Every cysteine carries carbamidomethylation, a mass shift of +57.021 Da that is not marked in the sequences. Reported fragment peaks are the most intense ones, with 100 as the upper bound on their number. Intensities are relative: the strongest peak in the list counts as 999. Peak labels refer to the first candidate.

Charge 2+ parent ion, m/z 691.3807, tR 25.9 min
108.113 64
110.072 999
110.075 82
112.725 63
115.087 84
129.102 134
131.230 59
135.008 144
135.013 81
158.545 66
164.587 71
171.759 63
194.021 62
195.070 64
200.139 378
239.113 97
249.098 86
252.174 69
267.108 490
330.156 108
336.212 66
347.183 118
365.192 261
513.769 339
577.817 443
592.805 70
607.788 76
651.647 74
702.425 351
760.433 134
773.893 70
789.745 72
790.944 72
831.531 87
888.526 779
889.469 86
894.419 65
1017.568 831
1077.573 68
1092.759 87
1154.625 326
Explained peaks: y6 at 702.425 | y8 at 888.526 | y9 at 1017.568 | y10 at 1154.625 | y10^2+ at 577.817 | b3 at 365.192 | y1-H2O at 129.102 | b3-H2O at 347.183 | a2 at 200.139 | HE-CO internal at 239.113 | HE-H2O internal at 249.098 | HE internal at 267.108 | immonium H at 110.072
Match: NIHESVSAQIRK (0.90)
PTMs: none; Molecular formula: C58H100N20O19; Precursor error: -0.4 ppm; Share of listed intensity explained: 68%; Protein match: Calcium/calmodulin-dependent protein kinase type 1D (Camk1d, Q8BW96); Location: 288-299; Precursor neutral mass: 1380.747 Da; Stretches of unproven order: N1-I2, S5-V6, S7-K12

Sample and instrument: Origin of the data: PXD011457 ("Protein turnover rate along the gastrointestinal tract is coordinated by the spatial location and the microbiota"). Biological source: Mus musculus. Conditions of this sample: fraction: SAX fraction pH 11. Digest: trypsin. Frag. method: HCD.